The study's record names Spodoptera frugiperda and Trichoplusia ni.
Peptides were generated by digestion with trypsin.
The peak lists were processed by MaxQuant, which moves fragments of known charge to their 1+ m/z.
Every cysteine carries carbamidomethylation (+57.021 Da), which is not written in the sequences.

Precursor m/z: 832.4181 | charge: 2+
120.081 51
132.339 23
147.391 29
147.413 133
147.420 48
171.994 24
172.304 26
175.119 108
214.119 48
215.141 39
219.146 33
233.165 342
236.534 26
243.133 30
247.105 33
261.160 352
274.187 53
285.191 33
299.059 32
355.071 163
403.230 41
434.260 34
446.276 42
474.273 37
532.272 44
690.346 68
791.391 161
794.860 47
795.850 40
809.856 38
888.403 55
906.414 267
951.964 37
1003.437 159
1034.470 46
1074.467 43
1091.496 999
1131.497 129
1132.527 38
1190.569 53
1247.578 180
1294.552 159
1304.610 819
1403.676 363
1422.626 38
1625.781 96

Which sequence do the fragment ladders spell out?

Precursor m/z = 832.4181, charge = 2+, neutral mass = 1662.822 Da.

The y series goes from the C-terminus, and its starting value is water plus a proton (19.018):
y1 175.119: +156.101 = R
y2 274.187: +99.068 = V
y3 403.230: +129.043 = E
y4 532.272: +129.042 = E
y6 690.346: +158.074 = a gap (could be A + S, or G + T, in either order)
y7 791.391: +101.045 = T
y8 906.414: +115.023 = D
y9 1034.470: +128.056 = Q
y10 1091.496: +57.026 = G
y11 1190.569: +99.073 = V
y12 1247.578: +57.009 = G
y13 1304.610: +57.032 = G
y14 1403.676: +99.066 = V
From: last y ion; to: whole peptide (MH+); difference: 260.15 = a gap (could be F + L/I, in either order)

b ladder (N-terminus first), start = proton (1.007):
b2 261.160: +260.153 = a gap (could be F + L/I, in either order)
b? 474.273: +213.113 = a gap (could be G + R, or N + V, in either order)

Sequence with mass gaps: <gap 260.153>VGGVGQDT<gap 158.074>EEVR.

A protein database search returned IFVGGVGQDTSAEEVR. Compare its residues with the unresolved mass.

- IF: calculated 260.152, observed 260.153
- SA: calculated 158.069, observed 158.074
Total: 1662.821 Da calculated, 1662.822 Da from the precursor.

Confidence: high, 99%
Annotation: 120.081 is imm(F), 175.119 is y(1), 214.119 is int(VGG), 233.165 is a(2), 261.160 is b(2), 274.187 is y(2), 403.230 is y(3), 446.276 is a(5), 474.273 is b(5), 532.272 is y(4), 690.346 is y(6), 791.391 is y(7), 888.403 is y(8)-H2O, 906.414 is y(8), 1034.470 is y(9), 1074.467 is y(10)-NH3, 1091.496 is y(10), 1190.569 is y(11), 1247.578 is y(12), 1304.610 is y(13), 1403.676 is y(14)